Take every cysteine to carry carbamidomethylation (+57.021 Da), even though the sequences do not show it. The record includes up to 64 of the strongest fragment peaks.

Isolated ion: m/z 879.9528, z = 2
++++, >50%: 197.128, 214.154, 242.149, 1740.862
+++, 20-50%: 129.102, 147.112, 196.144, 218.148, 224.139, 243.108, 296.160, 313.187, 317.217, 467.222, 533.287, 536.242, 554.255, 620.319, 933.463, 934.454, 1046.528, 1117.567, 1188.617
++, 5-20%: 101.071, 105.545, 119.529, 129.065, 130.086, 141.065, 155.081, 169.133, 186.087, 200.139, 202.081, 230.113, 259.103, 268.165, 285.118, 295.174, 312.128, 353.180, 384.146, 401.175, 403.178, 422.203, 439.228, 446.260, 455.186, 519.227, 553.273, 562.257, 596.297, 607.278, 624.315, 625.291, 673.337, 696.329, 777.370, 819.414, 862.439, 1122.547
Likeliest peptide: QLAGNSAAINAQSSEVAK, probability 99%
Modified residues: none
Monoisotopic mass: 1757.8908 Da
Share of listed intensity explained: 71%
Bonds covered: 13 of 17
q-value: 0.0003
Measured neutral mass: 1757.891 Da
Stretches of unproven order: Q1-L2, G4-S6, A11-Q12
Fragment ions: 147.112 is y1+, 218.148 is y2+, 317.217 is y3+, 446.260 is y4+, 533.287 is y5+, 620.319 is y6+, 819.414 is y8+, 933.463 is y9+, 1046.528 is y10+, 1117.567 is y11+, 1188.617 is y12+, 242.149 is b2+, 313.187 is b3+, 129.102 is y1-H2O+, 130.086 is y1-NH3+, 200.139 is y2-H2O+, 224.139 is b2-H2O+, 295.174 is b3-H2O+, 296.160 is b3-NH3+, 353.180 is b4-NH3+, 467.222 is b5-NH3+, 553.273 is b6-H2O+, 554.255 is b6-NH3+, 624.315 is b7-H2O+, 625.291 is b7-NH3+, 696.329 is b8-NH3+, 1122.547 is b12-NH3+, 101.071 is a1+, 214.154 is a2+, 129.065 is int AG, 186.087 is int NA, 202.081 is int NS, 230.113 is int SAA, 243.108 is int AGN, 259.103 is int GNS, 401.175 is int NAQS, 403.178 is int SSEV

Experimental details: Digest: trypsin. MS used: Q Exactive. Processing: isotope clusters collapsed and converted to charge 1; other peaks left as measured.